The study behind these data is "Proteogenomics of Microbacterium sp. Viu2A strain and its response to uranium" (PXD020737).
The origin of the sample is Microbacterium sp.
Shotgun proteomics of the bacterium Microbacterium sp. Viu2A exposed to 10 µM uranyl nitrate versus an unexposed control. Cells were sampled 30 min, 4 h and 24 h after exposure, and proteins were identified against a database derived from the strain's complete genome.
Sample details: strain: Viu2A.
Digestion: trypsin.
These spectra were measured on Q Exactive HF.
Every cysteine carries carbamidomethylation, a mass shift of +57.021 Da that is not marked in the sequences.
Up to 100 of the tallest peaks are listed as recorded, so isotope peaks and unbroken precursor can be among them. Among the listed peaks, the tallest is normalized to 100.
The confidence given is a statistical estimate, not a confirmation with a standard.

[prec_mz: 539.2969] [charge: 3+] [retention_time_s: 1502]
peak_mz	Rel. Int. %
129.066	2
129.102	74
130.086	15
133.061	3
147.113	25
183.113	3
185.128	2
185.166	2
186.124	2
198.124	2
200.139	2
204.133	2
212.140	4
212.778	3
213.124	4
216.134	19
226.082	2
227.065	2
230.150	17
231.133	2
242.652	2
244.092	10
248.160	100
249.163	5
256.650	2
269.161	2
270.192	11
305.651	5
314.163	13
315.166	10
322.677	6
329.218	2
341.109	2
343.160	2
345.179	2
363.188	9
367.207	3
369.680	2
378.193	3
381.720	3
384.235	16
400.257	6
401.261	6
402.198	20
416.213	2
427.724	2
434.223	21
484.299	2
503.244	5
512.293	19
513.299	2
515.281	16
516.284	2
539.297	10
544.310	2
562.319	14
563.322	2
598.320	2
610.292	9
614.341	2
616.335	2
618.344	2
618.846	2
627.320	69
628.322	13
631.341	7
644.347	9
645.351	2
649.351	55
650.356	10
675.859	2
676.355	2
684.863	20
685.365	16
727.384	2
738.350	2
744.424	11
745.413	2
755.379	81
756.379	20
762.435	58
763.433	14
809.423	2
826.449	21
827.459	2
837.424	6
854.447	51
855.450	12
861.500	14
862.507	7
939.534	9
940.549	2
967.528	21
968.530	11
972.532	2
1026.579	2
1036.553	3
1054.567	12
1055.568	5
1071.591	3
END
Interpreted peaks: 147.11 -> y1 +K | 248.16 -> y2 +T | 363.19 -> y3 +D | 434.22 -> y4 +A | 562.32 -> y5 +K | 649.35 -> y6 +S | 762.44 -> y7 +L | 381.72 -> y7^2+ | 861.50 -> y8 +V | 270.19 -> b2 +RL | 384.24 -> b3 +N | 512.29 -> b4 +Q | 256.65 -> b4^2+ | 627.32 -> b5 +D | 314.16 -> b5^2+ | 755.38 -> b6 +Q | 378.19 -> b6^2+ | 854.45 -> b7 +V | 427.72 -> b7^2+ | 967.53 -> b8 +L | 1054.57 -> b9 +S | 684.86 -> b12^2+ +KAD | 129.10 -> y1-H2O | 130.09 -> y1-NH3 | 230.15 -> y2-H2O | 231.13 -> y2-NH3 | 345.18 -> y3-H2O | 416.21 -> y4-H2O | 544.31 -> y5-H2O | 631.34 -> y6-H2O | 744.42 -> y7-H2O | 745.41 -> y7-NH3 | 972.53 -> y9-NH3 | 367.21 -> b3-NH3 | 610.29 -> b5-NH3 | 305.65 -> b5-NH3^2+ | 738.35 -> b6-NH3 | 369.68 -> b6-NH3^2+ | 837.42 -> b7-NH3 | 1036.55 -> b9-H2O | 618.34 -> b11-H2O^2+ | 675.86 -> b12-H2O^2+ | 484.30 -> a4 | 727.38 -> a6 | 826.45 -> a7 | 939.53 -> a8 | 539.30 -> prec^3+ | 198.12 -> internal SK-H2O | 200.14 -> internal KA | 216.13 -> internal SK | 244.09 -> internal QD | 315.17 -> internal KAD | 329.22 -> internal LSK | 343.16 -> internal DQV | 400.26 -> internal LSKA | 402.20 -> internal SKAD | 249.16 -> y2 M+1 | 513.30 -> b4 M+1 | 563.32 -> y5 M+1 | 618.85 -> b11-H2O^2+ M+1 | 628.32 -> b5 M+1 | 650.36 -> y6 M+1 | 676.36 -> b12-H2O^2+ M+1 | 685.37 -> b12^2+ M+1 | 756.38 -> b6 M+1 | 763.43 -> y7 M+1 | 827.46 -> a7 M+1 | 855.45 -> b7 M+1 | 862.51 -> y8 M+1 | 968.53 -> b8 M+1 | 1055.57 -> b9 M+1
Interpretation: RLNQDQVLSKADTK
Probability: 99%
PTMs: none; Elemental formula: C67H118N22O24; Precursor mass error: -0.0 ppm; Share of listed intensity explained: 91%; Bonds covered: 12 of 13; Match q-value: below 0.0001; Stretches of unproven order: R1-L2